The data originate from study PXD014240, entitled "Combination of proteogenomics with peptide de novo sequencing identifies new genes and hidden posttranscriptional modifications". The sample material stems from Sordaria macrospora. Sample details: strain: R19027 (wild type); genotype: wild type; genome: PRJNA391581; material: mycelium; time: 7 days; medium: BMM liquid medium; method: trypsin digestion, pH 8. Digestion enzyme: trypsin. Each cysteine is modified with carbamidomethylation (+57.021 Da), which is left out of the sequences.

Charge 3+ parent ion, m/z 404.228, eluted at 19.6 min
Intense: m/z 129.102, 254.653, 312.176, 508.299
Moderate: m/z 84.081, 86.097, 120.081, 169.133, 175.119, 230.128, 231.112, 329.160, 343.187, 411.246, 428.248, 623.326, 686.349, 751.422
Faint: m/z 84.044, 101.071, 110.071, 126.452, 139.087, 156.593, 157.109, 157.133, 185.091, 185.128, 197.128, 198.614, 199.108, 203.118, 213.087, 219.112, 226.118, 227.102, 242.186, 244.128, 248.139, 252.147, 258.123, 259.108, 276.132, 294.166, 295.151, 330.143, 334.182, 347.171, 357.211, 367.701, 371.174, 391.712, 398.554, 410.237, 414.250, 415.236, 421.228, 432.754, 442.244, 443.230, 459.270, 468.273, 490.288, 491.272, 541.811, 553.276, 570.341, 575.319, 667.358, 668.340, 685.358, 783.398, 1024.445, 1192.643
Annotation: 175.119 y1 | 312.176 y2 | 156.593 y2^2 | 411.246 y3 | 508.299 y4 | 254.653 y4^2 | 623.326 y5 | 751.422 y6 | 432.754 y7^2 | 468.273 y8^2 | 541.811 y9^2 | 276.132 b2 | 347.171 b3 | 157.109 y1-H2O | 294.166 y2-H2O | 295.151 y2-NH3 | 490.288 y4-H2O | 491.272 y4-NH3 | 367.701 y6-NH3^2 | 459.270 y8-H2O^2 | 258.123 b2-H2O | 259.108 b2-NH3 | 329.160 b3-H2O | 330.143 b3-NH3 | 442.244 b4-H2O | 443.230 b4-NH3 | 570.341 b5-H2O | 685.358 b6-H2O | 686.349 b6-NH3 | 343.187 b6-H2O^2 | 783.398 b7-NH3 | 391.712 b7-H2O^2 | 101.071 a1 | 248.139 a2 | 398.554 precursor-NH3^3 | 157.133 int(AL-CO) | 169.133 int(PV-CO) | 185.091 int(DP-CO) | 185.128 int(AL) | 197.128 int(PV) | 213.087 int(DP) | 219.112 int(FA) | 242.186 int(LK) | 244.128 int(KD) | 357.211 int(LKD) | 428.248 int(ALKD) | 84.044 imm(Q-NH3) | 84.081 imm(K-NH3) | 86.097 imm(L/I) | 110.071 imm(H) | 120.081 imm(F)
Sequence: QFALKDPVHR
Certainty: near certain
Theoretical neutral mass: 1209.6618 Da | Backbone bonds with an ion: 9 of 9 | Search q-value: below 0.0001 | Protein match: Importin N-terminal domain-containing protein (SMACR_04965, A0A8S8ZZS3) | Taxon: Sordaria macrospora | Observed mass: 1209.662 Da